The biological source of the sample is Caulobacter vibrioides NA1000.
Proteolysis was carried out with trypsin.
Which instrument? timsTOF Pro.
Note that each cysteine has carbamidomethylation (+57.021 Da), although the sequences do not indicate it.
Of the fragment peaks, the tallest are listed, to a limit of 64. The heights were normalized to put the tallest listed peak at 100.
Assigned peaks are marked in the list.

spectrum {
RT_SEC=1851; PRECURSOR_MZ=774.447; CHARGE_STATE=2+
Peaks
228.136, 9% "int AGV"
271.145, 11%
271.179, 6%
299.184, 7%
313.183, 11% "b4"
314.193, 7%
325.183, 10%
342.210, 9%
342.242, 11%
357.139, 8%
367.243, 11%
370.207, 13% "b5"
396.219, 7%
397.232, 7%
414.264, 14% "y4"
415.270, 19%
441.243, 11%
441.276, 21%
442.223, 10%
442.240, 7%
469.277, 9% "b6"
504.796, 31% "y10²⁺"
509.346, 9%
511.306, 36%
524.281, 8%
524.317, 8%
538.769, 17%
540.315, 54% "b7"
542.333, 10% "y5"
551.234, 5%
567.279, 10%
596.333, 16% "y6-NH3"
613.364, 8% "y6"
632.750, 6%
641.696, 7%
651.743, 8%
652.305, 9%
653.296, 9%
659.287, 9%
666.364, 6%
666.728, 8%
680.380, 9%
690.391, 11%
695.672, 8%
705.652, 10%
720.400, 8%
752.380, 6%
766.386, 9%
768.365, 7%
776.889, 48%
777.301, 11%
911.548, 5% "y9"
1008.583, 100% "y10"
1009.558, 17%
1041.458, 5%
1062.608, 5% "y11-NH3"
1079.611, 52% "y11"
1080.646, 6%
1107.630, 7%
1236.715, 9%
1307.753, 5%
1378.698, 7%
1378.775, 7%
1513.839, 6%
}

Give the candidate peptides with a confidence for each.
AVAAGVAPNALAQPVAK
Confidence in the match: secure, 99%
Runners-up: n/a

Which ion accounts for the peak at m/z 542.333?
Identity of m/z 542.333: y5 - the last 5 residues (QPVAK), charge 1+.